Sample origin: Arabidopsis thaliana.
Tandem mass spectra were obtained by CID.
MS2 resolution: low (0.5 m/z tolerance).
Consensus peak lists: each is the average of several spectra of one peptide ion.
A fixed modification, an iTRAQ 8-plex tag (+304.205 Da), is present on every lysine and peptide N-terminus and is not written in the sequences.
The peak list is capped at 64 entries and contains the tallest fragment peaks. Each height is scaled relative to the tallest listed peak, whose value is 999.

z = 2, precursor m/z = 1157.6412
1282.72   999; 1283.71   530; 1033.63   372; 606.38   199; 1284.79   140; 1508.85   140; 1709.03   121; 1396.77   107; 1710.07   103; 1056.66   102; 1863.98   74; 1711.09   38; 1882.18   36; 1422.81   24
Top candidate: EGDTVLLPEYGGTQVK
ID confidence: high
Molecular formula: C89[13C]14H168N24[15N]2O33; Calculated monoisotopic mass: 2313.2678 Da; Protein match: 10 kDa chaperonin, mitochondrial (CPN10, P34893); Organism: Arabidopsis thaliana; Order taken from the database: E1-D3, T4-V5, P8-E9, Y10-V15
Peak assignments:
y9 1282.72
y9 13C 1283.71
b3 606.38
y11 1508.85
y13 1709.03
y13 13C 1710.07
y7 1056.66
b15 1863.98